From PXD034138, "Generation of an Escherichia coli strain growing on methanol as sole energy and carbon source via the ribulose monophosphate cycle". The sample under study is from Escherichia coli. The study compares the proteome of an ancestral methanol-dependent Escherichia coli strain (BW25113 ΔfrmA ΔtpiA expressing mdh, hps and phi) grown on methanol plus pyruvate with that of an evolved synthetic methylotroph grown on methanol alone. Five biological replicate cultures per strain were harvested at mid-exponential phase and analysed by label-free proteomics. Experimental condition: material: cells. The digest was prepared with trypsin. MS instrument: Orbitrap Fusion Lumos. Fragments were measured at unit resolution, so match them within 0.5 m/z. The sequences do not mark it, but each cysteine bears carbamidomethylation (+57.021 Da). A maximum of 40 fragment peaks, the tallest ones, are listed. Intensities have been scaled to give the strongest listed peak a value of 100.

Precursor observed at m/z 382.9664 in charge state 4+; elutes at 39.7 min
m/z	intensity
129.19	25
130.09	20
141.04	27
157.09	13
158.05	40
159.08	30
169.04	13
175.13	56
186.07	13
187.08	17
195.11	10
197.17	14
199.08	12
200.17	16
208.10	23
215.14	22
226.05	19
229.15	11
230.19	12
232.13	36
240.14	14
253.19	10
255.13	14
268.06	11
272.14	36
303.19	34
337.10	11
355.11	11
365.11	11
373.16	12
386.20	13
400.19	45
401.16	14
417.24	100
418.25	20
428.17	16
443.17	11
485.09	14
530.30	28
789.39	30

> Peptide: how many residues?
Length: 14 residues.

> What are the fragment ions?
y1 +R = 175.13 | y2 +G = 232.13 | y3 +A = 303.19 | y4 +N = 417.24 | b2 +AD = 187.08 | b3(2+) +K = 158.05 | b4 +K = 443.17 | y1-H2O = 157.09 | y2-NH3 = 215.14 | b2-H2O = 169.04 | y4+i = 418.25

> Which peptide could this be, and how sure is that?
ADKKLDTQLVNAGR, very high

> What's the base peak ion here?
mz=417.24; ion=y4; description=the last 4 residues (NAGR), charge 1+